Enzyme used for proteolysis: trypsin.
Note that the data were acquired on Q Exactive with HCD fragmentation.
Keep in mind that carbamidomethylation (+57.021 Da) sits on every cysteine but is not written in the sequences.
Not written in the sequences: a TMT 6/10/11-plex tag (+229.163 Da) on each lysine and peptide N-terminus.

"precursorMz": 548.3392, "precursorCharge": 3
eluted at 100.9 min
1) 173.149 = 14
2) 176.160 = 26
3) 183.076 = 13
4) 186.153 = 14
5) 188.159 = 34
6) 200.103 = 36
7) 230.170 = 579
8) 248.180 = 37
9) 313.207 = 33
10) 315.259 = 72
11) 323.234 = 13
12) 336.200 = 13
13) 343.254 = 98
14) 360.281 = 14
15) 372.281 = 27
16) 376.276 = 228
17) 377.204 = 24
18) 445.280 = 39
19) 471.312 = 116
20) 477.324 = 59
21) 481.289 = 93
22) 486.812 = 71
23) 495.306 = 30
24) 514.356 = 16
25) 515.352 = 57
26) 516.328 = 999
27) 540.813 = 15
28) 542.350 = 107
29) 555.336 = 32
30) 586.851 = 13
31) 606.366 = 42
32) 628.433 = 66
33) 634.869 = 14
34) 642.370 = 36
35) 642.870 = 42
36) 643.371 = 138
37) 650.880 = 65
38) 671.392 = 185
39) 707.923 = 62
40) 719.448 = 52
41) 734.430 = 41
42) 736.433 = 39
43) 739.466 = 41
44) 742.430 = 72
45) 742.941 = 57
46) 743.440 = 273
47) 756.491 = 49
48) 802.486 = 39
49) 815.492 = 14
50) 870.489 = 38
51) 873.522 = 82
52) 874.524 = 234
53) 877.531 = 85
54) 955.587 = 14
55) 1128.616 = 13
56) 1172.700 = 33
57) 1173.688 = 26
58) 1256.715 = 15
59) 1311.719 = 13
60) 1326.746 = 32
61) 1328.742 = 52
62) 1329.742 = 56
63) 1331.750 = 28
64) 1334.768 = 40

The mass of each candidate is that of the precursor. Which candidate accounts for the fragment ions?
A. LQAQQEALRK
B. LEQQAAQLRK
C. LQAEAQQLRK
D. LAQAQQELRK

Answer: C

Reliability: secure, 99%
Peak labels:
- tag ion, 230.170
- a_1+, 315.259
- y_3++, 323.234
- b_1+, 343.254
- y_1+, 376.276
- b_2+, 471.312
- y_6++, 486.812
- a_3+, 514.356
- y_2-NH3+, 515.352
- b_3+, 542.350
- y_8++, 586.851
- y_3-NH3+, 628.433
- y_9-NH3++, 642.370
- y_9-NH3++ isotope, 642.870
- y_9++, 650.880
- b_4+, 671.392
- b_5+, 742.430
- y_4-NH3+, 756.491
- b_6+, 870.489
- y_6-NH3+, 955.587
- y_8+, 1172.700